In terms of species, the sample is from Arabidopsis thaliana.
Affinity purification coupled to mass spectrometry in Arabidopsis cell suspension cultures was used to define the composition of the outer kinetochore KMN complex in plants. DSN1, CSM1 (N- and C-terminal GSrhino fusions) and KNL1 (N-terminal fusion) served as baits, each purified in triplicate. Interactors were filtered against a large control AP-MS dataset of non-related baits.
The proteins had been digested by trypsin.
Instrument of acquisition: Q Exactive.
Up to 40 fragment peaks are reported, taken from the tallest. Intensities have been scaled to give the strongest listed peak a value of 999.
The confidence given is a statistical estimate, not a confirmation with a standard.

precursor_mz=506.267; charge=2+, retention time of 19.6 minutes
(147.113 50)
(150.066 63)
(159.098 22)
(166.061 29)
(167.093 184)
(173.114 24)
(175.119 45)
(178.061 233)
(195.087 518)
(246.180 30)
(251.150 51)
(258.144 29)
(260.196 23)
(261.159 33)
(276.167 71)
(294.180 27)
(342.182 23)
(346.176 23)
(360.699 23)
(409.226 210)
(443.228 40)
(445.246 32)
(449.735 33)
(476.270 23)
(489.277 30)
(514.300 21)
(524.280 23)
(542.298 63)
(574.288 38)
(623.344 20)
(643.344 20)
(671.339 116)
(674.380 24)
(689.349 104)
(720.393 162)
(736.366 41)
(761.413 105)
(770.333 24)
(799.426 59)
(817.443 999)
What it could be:
1) GHPPFTVEK [very high]
PTMs: none | Calculated mass: 1010.5185 Da | Share of listed intensity explained: 71% | Cleavages seen: 5 of 8 | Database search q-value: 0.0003 | Measured neutral mass: 1010.519 Da | Order not shown by the fragments: G1-H2, T6-E8
Fragment assignments:
m/z 147.113: y1
m/z 476.270: y4
m/z 623.344: y5
m/z 720.393: y6
m/z 360.699: y6²⁺
m/z 817.443: y7
m/z 409.226: y7²⁺
m/z 195.087: b2
m/z 258.144: y2-H2O
m/z 799.426: y7-H2O
m/z 167.093: a2
m/z 342.182: internal PPF
m/z 346.176: internal PFT
m/z 443.228: internal PPFT
m/z 445.246: internal PFTV
m/z 542.298: internal PPFTV
m/z 574.288: internal PFTVE
m/z 671.339: internal PPFTVE